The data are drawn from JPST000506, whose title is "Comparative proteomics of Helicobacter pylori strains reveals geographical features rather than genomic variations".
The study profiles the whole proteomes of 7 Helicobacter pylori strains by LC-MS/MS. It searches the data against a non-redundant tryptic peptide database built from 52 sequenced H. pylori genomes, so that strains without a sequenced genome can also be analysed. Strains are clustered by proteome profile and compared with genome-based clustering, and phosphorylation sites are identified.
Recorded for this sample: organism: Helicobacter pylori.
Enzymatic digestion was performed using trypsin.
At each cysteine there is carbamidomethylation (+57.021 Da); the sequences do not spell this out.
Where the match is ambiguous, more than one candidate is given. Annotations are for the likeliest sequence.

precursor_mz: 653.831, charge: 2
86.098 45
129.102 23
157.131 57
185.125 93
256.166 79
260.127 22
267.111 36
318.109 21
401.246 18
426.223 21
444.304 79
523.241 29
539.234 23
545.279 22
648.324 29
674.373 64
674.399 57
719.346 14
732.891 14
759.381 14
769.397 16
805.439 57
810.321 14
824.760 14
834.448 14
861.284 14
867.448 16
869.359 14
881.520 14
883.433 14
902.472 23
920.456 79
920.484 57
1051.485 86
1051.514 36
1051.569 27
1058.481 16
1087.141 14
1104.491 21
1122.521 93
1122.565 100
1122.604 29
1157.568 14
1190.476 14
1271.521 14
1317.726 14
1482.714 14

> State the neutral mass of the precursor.
The value is 1305.647 Da, the product of (m/z − 1.00728) and 2.

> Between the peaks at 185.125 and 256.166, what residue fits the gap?
The separation is 71.041, consistent with alanine (A) at residue mass 71.037.

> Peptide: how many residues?
12 residues in total.

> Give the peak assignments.
444.304: y4
674.373: y6
805.439: y7
920.456: y8
1051.485: y9
1122.521: y10
185.125: b2
256.166: b3
902.472: y8-18
1104.491: y10-18
157.131: a2
318.109: int(AMD)
86.098: imm(L/I)

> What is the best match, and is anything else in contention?
AIAMDMTEGLVR [almost certain, 99%]

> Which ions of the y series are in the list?
y4, y6, y7, y8, y9 and y10.

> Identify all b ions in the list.
b2 and b3.